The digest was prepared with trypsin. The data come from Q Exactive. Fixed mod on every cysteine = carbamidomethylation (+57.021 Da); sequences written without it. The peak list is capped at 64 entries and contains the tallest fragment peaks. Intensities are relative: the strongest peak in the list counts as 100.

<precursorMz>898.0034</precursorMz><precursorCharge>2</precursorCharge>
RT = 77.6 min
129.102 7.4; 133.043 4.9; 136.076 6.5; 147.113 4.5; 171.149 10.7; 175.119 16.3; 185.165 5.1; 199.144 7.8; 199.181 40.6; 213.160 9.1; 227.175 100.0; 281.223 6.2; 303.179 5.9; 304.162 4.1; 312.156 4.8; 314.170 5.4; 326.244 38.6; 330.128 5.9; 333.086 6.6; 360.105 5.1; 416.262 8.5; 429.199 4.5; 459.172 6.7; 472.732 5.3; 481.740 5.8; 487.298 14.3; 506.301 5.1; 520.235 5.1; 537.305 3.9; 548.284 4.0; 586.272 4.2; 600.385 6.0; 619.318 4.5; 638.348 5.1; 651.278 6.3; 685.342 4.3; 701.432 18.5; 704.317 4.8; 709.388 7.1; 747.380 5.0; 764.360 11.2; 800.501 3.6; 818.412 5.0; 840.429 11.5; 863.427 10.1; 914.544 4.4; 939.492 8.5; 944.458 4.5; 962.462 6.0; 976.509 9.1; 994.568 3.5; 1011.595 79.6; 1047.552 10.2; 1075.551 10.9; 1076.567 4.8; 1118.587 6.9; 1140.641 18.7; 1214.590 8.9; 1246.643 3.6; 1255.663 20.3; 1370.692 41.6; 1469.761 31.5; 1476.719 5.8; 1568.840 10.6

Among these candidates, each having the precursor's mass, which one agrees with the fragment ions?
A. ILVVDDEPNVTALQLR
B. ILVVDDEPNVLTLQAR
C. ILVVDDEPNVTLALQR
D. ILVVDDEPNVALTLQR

Option C: ILVVDDEPNVTLALQR. Ion types: b and y; matched: 15 for A, 14 for B, 17 for C and 15 for D.

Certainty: 0.99
Assignments: y1+ (175.119), y2+ (303.179), y3+ (416.262), y4+ (487.298), y5+ (600.385), y6+ (701.432), y7+ (800.501), y8+ (914.544), y9+ (1011.595), y9++ (506.301), y10+ (1140.641), y11+ (1255.663), y12+ (1370.692), y13+ (1469.761), y14+ (1568.840), b2+ (227.175), b3+ (326.244), y9-NH3+ (994.568), b10-H2O+ (1076.567), a2+ (199.181), VV-CO internal (171.149), LV-CO internal (185.165), VV internal (199.144), LV internal (213.160), VVD internal (314.170), VDD internal (330.128), DDE internal (360.105), VVDD internal (429.199), VDDE internal (459.172)